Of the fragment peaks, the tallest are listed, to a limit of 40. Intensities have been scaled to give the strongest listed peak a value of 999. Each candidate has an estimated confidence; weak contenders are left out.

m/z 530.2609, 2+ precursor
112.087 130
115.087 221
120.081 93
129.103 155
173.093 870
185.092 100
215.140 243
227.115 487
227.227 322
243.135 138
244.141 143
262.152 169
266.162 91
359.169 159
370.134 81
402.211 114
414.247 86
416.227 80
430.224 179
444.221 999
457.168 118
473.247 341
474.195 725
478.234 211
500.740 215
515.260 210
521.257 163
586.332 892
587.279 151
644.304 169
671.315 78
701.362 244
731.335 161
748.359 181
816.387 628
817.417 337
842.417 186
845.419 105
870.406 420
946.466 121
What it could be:
  SRDDLGSRPG (90%)
Calculated mass: 1058.5105 Da; Matched intensity: 68%; Cleavages seen: 7 of 9; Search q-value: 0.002; From protein: Eukaryotic translation initiation factor 4E transporter isoform X1 (eif4enif1, A0AC58JRD3); Termini: one end was not made by the enzyme; Order taken from the database: S1-R2, P9-G10
Explained peaks: immonium R-NH3 (112.087); y2+ (173.093); b2-NH3+ (227.115); b2+ (244.141); b3+ (359.169); internal-LGSR (414.247); y4+ (416.227); b8++ (444.221); b4-NH3+ (457.168); y5+ (473.247); b4+ (474.195); y9-NH3++ (478.234); prec-H2O++ (521.257); y6+ (586.332); b5+ (587.279); b6+ (644.304); y7+ (701.362); b7+ (731.335); y8+ (816.387); b8-NH3+ (870.406)

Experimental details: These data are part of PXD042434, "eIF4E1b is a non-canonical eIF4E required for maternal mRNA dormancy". The biological source of the sample is Danio rerio. Proteolysis: trypsin. Fragmentation mode: HCD.